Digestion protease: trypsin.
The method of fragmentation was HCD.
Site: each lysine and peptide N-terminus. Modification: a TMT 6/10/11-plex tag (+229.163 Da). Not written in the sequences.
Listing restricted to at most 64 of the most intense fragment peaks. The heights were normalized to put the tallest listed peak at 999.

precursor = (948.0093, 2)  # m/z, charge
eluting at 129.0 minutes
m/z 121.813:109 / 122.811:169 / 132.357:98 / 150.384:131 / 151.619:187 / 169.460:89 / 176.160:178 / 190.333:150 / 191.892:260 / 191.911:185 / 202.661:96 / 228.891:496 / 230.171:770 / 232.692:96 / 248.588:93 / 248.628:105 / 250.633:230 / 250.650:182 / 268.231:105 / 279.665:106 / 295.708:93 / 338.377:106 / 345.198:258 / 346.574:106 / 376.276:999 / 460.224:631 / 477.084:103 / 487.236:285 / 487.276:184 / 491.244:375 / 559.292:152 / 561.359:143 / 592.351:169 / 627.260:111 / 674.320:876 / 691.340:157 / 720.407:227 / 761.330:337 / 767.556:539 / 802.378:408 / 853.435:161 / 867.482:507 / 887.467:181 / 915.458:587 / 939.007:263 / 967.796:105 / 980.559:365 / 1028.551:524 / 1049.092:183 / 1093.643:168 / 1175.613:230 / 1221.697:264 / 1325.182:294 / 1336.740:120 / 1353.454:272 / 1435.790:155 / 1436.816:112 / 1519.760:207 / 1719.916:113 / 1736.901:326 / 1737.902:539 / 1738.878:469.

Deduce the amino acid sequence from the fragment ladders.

Precursor: m/z 948.0093; charge: 2+; neutral mass: 1894.004 Da.

The y ions, taken from the C-terminus, build up from water plus a proton (19.018):
y1 376.276: +357.258 = K(+229.16)
y3 592.351: +216.075 = possibly C + L/I, or D + T, or E + S
y4 720.407: +128.056 = Q
y5 867.482: +147.075 = F
y6 980.559: +113.077 = L/I
y7 1093.643: +113.084 = L/I
y8 1221.697: +128.054 = Q
y9 1336.740: +115.043 = D
y10 1435.790: +99.050 = V
End of the y ladder to MH+: 459.22 = tentatively D + D, after taking off the terminal +229.16

Beginning at a proton (1.007), read the b ions from the N-terminus:
b1 345.198: +344.191 = tentatively D, after taking off the terminal +229.16
b2 460.224: +115.026 = D
b3 559.292: +99.068 = V
b4 674.320: +115.028 = D
b5 802.378: +128.058 = Q
b6 915.458: +113.080 = L/I
b7 1028.551: +113.093 = L/I
b8 1175.613: +147.062 = F
b ion 1519.760: +344.147 = a stretch that the mass alone does not identify
MH+ minus water minus the last b ion: 357.24 = K(+229.16)

So far the sequence reads <gap 344.191>DVDQLLFQ<gap 216.075>K, with masses in place of the unread parts. I and L are not distinguished.

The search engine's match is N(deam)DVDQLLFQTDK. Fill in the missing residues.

344.191 Da is (tmt)-N(deam), whose residues add up to 344.190.
216.075 Da is TD, whose residues add up to 216.075.
The whole peptide comes to 1894.009 Da, against 1894.004 measured.

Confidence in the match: 99%
Explained peaks:
mz,ion
230.171,whole tag
345.198,b1
376.276,y1
460.224,b2
559.292,b3
592.351,y3
674.320,b4
720.407,y4
802.378,b5
867.482,y5
887.467,a6
915.458,b6
939.007,prec-H2O++
980.559,y6
1028.551,b7
1093.643,y7
1175.613,b8
1221.697,y8
1336.740,y9
1435.790,y10
1519.760,b11